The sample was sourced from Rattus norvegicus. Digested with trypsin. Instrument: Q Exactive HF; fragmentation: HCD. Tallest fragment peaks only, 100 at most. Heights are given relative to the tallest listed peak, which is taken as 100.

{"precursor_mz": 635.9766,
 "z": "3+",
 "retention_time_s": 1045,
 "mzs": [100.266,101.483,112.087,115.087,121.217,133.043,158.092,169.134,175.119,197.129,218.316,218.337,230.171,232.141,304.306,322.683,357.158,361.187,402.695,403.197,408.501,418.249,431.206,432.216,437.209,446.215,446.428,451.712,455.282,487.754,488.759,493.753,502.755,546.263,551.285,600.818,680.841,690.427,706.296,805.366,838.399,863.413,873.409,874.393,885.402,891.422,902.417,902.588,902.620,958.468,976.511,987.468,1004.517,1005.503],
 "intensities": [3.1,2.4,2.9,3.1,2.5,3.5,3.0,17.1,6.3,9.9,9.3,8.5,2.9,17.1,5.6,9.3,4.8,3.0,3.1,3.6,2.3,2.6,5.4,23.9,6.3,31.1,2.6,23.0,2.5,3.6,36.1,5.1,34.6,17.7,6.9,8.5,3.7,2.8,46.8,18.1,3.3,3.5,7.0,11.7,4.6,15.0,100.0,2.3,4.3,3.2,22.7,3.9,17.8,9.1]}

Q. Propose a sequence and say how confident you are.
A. {"(+229.16)-REEC(+57.02)SIPVC(+57.02)GQEGR": "very strong"}

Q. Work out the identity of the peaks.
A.
* 902.42 = y8
* 706.30 = y6
* 502.76 = b6 2+
* 446.22 = b5 2+
* 451.71 = y8 2+
* 976.51 = a6
* 805.37 = y7
* 1004.52 = b6
* 546.26 = y5
* 232.14 = y2
* 169.13 = internal PV-CO
* 891.42 = b5
* 874.39 = b5-NH3
* 197.13 = internal PV
* 322.68 = b3 2+
* 600.82 = b8 2+
* 873.41 = b5-H2O
* 551.29 = b7 2+
* 175.12 = y1
* 437.21 = b5-H2O 2+
* 493.75 = b6-H2O 2+
* 357.16 = internal PVC(+57.02)
* 680.84 = b9 2+
* 133.04 = immonium C(cam)
* 402.70 = b4 2+
* 158.09 = y1-NH3
* 361.19 = y3
* 112.09 = immonium R-NH3
* 230.17 = cleaved tag

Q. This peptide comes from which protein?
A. Prothrombin (F2, P18292), residues 179 to 192.